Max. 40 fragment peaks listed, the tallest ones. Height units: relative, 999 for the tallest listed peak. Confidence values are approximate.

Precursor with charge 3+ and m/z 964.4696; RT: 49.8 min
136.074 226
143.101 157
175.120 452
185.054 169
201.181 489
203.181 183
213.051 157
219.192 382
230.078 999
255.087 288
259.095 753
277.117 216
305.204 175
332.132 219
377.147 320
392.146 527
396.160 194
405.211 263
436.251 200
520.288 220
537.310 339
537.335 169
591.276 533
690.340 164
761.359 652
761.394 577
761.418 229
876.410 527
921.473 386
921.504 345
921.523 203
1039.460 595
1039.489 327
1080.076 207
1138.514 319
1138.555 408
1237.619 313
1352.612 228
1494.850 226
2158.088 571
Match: DNFEDLPEK[iTRAQ8plex]FDVVYDAVGETER
Certainty: secure
Modifications: an iTRAQ 8-plex tag on K9 | Molecular formula: C121[13C]7H191N30[15N]O45 | Matched intensity: 53% | Neutral mass: 2890.387 Da | Order not shown by the fragments: D1-N2, E4-L6, P7-F10, D15-A16, G18-E19, T20-E21
Annotation: y1 = 175.120; y3 = 405.211; y5 = 591.276; y6 = 690.340; y8 = 876.410; y9 = 1039.460; y10 = 1138.555; y11 = 1237.619; y12 = 1352.612; y16 = 2158.088; b2 = 230.078; b3 = 377.147; b2-NH3 = 213.051; b10-H2O^2+ = 761.394; int(FE) = 277.117; int(FED) = 392.146; int(PEK[iTRAQ8plex]FD) = 921.504; imm(Y) = 136.074

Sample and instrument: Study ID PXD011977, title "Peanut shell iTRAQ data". The sample under study is from Arachis hypogaea. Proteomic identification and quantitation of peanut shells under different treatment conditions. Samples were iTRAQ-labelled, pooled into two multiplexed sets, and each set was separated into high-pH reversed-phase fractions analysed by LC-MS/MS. Experimental condition: run type: fraction series; material: shell; extract: high-pH reversed-phase peptide fraction; itraq channels: mixed treatment conditions. Digestion: trypsin. The instrument in this experiment was TripleTOF 5600.